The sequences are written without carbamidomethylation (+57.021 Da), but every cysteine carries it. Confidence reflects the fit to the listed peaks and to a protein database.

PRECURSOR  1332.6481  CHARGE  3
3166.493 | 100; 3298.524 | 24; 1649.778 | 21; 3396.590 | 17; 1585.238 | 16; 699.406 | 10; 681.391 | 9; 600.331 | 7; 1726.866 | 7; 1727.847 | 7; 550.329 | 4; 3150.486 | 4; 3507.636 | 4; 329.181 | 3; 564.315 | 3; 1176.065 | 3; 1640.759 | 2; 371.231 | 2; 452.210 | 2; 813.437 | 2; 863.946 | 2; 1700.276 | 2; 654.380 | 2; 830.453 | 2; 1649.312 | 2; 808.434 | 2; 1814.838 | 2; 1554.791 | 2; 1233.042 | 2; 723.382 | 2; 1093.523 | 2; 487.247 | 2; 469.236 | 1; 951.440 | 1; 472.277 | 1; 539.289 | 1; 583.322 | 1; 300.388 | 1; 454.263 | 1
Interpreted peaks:
m/z 550.33: y5
m/z 808.43: y7 +EE
m/z 1554.79: y13
m/z 1726.87: y15 +GD
m/z 863.95: y15 2+
m/z 1176.07: y21 2+
m/z 3166.49: y28
m/z 3396.59: y30 +VM
m/z 371.23: b4
m/z 472.28: b5 +T
m/z 600.33: b6 +Q
m/z 699.41: b7 +V
m/z 830.45: b8 +M
m/z 1093.52: y20-H2O 2+
m/z 1640.76: y29-NH3 2+
m/z 3507.64: y31-NH3
m/z 454.26: b5-H2O
m/z 681.39: b7-H2O
m/z 329.18: internal TQV
Interpretation: VLGTTQVMPVENVYNFGGFTDGDRCVFLAEEFGAKK, probable
Formula: C179H271N45O55S2 | Theoretical neutral mass: 3994.9234 Da | Precursor mass error: -0.2 ppm | Share of listed intensity explained: 64% | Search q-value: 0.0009 | Protein match: 6-hydroxymethyl-7,8-dihydropterin pyrophosphokinase (mptE, A0A060HSY3) | Position in protein: 141-176 | Taxon: Nitrososphaera viennensis

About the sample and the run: This sample is of Nitrososphaera viennensis EN76 origin. The study examines how the soil ammonia-oxidizing archaeon Nitrososphaera viennensis responds to copper limitation induced by the chelator TETA. Transcriptomics compared copper-limited and copper-replete cultures. Proteomics covered only two copper-limited cultures harvested on day 13, with no control proteomes. Sample conditions: strain: EN76; material: cells; treatment: copper limitation (TETA chelator); time: 13 days; extract: TRIzol protein extract. Proteolysis was carried out with trypsin. MS instrument: Q Exactive Plus. Multiply charged fragments may be listed at their singly charged m/z, since the data were charge-deconvoluted.